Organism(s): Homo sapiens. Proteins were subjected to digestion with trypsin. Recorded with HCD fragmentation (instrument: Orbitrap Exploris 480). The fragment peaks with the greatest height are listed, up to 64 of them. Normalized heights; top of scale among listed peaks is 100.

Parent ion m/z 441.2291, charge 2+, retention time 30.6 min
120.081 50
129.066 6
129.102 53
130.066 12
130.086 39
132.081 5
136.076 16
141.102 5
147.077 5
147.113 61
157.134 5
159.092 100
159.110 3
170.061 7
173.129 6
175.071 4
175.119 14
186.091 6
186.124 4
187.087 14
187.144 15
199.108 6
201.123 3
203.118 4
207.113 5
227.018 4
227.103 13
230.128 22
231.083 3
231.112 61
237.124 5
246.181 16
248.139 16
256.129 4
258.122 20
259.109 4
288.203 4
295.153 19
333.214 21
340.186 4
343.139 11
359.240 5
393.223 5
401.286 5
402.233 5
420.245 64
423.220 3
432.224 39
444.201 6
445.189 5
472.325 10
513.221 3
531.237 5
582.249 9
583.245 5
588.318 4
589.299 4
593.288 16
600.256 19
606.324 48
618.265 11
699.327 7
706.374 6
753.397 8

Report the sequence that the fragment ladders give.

Charge 2+ and m/z 441.2291 put the neutral mass of the precursor at 880.444 Da.

y series read C-terminus first; origin at water plus a proton (19.018):
y1 147.113: +128.095 = K
y2 246.181: +99.068 = V
y3 333.214: +87.033 = S
y4 420.245: +87.031 = S
y5 606.324: +186.079 = W
y6 753.397: +147.073 = F
From the last y ion to the intact peptide (MH+): 128.05 = Q

So the match is QFWSSVK, and its mass works out to 880.444 Da.

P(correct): 99%
Peak assignments: imm. F = 120.081, y1-H2O = 129.102, y1-NH3 = 130.086, int SS-CO = 147.077, y1 = 147.113, imm. W = 159.092, int SS = 175.071, y2 = 246.181, a2 = 248.139, b2-H2O = 258.122, b2-NH3 = 259.109, y5-NH3++ = 295.153, y3 = 333.214, y4-H2O = 402.233, y4 = 420.245, prec-H2O++ = 432.224, b3-H2O = 444.201, b3-NH3 = 445.189, b4-H2O = 531.237, y5-H2O = 588.318, y5-NH3 = 589.299, y5 = 606.324, b5-H2O = 618.265, y6 = 753.397